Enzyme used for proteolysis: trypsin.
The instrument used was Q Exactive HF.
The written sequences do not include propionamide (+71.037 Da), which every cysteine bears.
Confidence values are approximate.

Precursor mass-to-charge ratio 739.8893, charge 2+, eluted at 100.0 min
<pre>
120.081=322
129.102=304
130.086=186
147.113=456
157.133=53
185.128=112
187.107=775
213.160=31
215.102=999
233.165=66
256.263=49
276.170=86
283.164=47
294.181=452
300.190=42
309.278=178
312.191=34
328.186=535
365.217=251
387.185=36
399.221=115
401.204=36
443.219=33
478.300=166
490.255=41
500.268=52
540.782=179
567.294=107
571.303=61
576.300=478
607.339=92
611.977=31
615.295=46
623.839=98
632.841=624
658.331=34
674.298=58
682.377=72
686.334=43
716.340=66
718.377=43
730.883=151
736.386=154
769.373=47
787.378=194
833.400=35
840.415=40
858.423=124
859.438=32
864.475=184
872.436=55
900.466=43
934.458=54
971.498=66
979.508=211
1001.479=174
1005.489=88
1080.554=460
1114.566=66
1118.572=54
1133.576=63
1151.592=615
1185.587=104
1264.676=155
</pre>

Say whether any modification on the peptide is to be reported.
None to report.

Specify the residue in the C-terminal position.
Lysine (K).

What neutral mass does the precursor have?
Subtract 1.00728 from the m/z and multiply the result by 2: 1477.764 Da.

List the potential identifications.
DVIATDKEEIAFK
Match probability: 99%

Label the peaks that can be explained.
147.113 is y(1), 294.181 is y(2), 365.217 is y(3), 478.300 is y(4), 607.339 is y(5), 736.386 is y(6), 864.475 is y(7), 979.508 is y(8), 490.255 is y(8)^2, 1080.554 is y(9), 540.782 is y(9)^2, 1151.592 is y(10), 576.300 is y(10)^2, 1264.676 is y(11), 632.841 is y(11)^2, 682.377 is y(12)^2, 215.102 is b(2), 328.186 is b(3), 399.221 is b(4), 500.268 is b(5), 615.295 is b(6), 872.436 is b(8), 1001.479 is b(9), 1114.566 is b(10), 1185.587 is b(11), 129.102 is y(1)-18, 130.086 is y(1)-17, 276.170 is y(2)-18, 718.377 is y(6)-18, 1133.576 is y(10)-18, 567.294 is y(10)-18^2, 623.839 is y(11)-18^2, 187.107 is a(2), 300.190 is a(3), 730.883 is parent-18^2, 157.133 is IA-28 internal, 185.128 is IA internal, 213.160 is VI internal, 387.185 is KEE internal, 401.204 is IATD internal, 120.081 is imm F

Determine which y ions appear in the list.
y1, y2, y3, y4, y5, y6, y7, y8, y9, y10, y11 and y12.

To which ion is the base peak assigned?
Ion: b(2). m/z: 215.102. Corresponds to the first 2 residues (DV), charge 1+.

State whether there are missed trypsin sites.
Cleavage did not occur after K7; the total is 1.